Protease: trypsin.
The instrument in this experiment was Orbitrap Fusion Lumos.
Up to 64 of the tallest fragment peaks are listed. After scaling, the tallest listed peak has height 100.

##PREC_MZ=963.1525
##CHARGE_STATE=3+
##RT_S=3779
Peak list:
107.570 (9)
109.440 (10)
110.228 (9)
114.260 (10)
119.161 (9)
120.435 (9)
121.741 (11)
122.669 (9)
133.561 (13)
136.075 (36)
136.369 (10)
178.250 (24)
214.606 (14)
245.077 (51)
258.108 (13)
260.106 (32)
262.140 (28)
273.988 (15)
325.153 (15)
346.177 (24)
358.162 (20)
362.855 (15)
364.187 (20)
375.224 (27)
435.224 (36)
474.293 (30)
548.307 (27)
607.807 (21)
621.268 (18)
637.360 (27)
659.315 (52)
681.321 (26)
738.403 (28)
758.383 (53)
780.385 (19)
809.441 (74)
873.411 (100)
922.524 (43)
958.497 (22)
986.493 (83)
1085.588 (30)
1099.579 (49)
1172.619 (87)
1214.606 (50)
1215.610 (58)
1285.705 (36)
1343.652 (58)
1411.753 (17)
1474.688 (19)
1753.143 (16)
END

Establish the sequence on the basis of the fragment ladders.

The precursor sits at m/z 963.1525 with charge 3+, so the neutral mass is 2886.436 Da.

The y-ion series, read from the C-terminus, with a start of 19.018 (water plus a proton):
y2 262.140: +243.122 = a gap (could be D + K, or R + S, in either order)
y3 375.224: +113.084 = L/I
y4 474.293: +99.069 = V
y5 637.360: +163.067 = Y
y6 738.403: +101.043 = T
y7 809.441: +71.038 = A
y8 922.524: +113.083 = L/I
y9 1085.588: +163.064 = Y
y10 1172.619: +87.031 = S
y11 1285.705: +113.086 = L/I
Intact peptide (MH+) less the final y ion: 1601.74 = residues not identified by this step

Start at 1.007 (a proton) and follow the b series from the N-terminus:
b(n) 659.315: +658.308 = residues not identified by this step
b(n) 758.383: +99.068 = V
b(n) 873.411: +115.028 = D
b(n) 986.493: +113.082 = L/I
b(n) 1099.579: +113.086 = L/I
b(n) 1214.606: +115.027 = D
b(n) 1343.652: +129.046 = E
b(n) 1474.688: +131.036 = M

Joining the ladders at b 1474.688 and y 1285.705: 128.06 = Q

So far the sequence reads [658.308]VDLLDEMQLSYLATYVL[243.122], with masses in place of the unread parts. L stands for leucine or isoleucine, which have the same mass.

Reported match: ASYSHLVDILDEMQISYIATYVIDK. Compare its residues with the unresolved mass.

658.308: ASYSHL, 658.307 by calculation
243.122: DK, 243.122 by calculation
Total: 2886.436 Da calculated, 2886.436 Da from the precursor.

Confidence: 99%
Fragment assignments: imm. Y 136.075, internal DE 245.077, internal MQ 260.106, y2 262.140, internal ISY-H2O 346.177, internal LDE 358.162, internal ISY 364.187, y3 375.224, internal SYIA 435.224, y4 474.293, b11^2 607.807, y5 637.360, b6 659.315, y6 738.403, b7 758.383, y7 809.441, b8 873.411, y8 922.524, a9 958.497, b9 986.493, y9 1085.588, b10 1099.579, y10 1172.619, b11 1214.606, b11 isotope 1215.610, y11 1285.705, b12 1343.652, b13 1474.688